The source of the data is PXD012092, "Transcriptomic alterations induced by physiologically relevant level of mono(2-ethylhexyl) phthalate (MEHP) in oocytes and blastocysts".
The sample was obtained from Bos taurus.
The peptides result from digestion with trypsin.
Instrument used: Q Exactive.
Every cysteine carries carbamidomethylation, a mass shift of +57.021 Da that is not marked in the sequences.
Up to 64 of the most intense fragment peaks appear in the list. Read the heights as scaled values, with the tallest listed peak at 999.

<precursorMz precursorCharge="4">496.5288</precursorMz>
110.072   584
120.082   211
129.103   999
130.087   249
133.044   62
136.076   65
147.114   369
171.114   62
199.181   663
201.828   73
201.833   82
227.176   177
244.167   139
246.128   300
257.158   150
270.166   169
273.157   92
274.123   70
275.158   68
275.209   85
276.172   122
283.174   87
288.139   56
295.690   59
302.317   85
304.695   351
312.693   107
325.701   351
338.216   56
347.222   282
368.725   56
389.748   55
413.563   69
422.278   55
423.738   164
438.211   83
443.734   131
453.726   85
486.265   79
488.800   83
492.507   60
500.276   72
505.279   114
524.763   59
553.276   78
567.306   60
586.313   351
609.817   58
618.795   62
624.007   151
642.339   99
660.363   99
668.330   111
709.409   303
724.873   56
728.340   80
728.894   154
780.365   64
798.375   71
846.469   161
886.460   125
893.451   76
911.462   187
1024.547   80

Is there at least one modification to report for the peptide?
No modifications to list.

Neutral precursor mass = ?
1982.086 Da, the result of (m/z minus 1.00728) times 4.

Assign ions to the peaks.
ion	m/z
y1 +K	147.114
y2 +K	275.209
y3 +F	422.278
y6 +GMV	709.409
y7 +H	846.469
y7²⁺	423.738
y12²⁺	660.363
y13²⁺ +H	728.894
y13³⁺	486.265
y16³⁺ +SGV	567.306
y17³⁺ +G	586.313
y18³⁺ +L	624.007
b2 +IL	227.176
b11	1024.547
y1-H2O	129.103
y1-NH3	130.087
a2	199.181
internal LG	171.114
internal FK	276.172
internal GMV	288.139
imm(H)	110.072
imm(F)	120.082

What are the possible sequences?
ILGSGVHSSSVLHGMVFKK (99%)

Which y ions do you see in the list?
y1, y2, y3, y6, y7, y12, y13, y16, y17 and y18.

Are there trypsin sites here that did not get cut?
1 altogether: after K18.

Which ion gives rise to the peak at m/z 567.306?
The signal at m/z 567.306 is annotated y16³⁺: the last 16 residues (SGVHSSSVLHGMVFKK), charge 3+.